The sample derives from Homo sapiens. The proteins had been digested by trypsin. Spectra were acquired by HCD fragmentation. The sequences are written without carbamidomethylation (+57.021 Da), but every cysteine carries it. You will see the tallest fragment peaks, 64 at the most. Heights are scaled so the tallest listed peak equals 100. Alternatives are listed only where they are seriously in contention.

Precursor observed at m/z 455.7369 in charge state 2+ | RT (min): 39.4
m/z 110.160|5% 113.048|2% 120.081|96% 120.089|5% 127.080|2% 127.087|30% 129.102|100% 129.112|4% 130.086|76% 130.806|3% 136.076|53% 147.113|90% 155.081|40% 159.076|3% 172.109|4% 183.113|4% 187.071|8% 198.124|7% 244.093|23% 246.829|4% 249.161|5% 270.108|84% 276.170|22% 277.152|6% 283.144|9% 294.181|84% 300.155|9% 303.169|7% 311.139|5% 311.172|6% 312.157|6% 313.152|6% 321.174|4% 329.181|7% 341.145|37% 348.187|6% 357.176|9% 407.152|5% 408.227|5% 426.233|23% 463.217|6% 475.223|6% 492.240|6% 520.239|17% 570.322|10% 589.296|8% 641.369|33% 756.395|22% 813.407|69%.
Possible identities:
1) PGN[+0.9840]ALYFK, probability 0.99
PTMs: deamidation on N3
Molecular formula: C44H63N9O12
Calculated monoisotopic mass: 909.4596 Da
Share of listed intensity explained: 86%
Protein match: Delta-sarcoglycan (SGCD, Q92629)
Location: 97-104
Species: Homo sapiens
Precursor neutral mass: 909.459 Da
Order taken from the database: L5-Y6
Labelled peaks:
129.102,y1-H2O
120.081,immonium F
147.113,y1
270.108,b3
294.181,y2
130.086,y1-NH3
813.407,y7
136.076,immonium Y
155.081,b2
341.145,b4
641.369,y5
127.087,a2
244.093,int. GN[+0.9840]A
276.170,y2-H2O
756.395,y6
570.322,y4
357.176,int. GN[+0.9840]AL
300.155,int. N[+0.9840]AL
283.144,int. YF-CO
187.071,int. N[+0.9840]A
277.152,y2-NH3
313.152,a4
463.217,int. N[+0.9840]ALY
311.139,int. YF
159.076,int. N[+0.9840]A-CO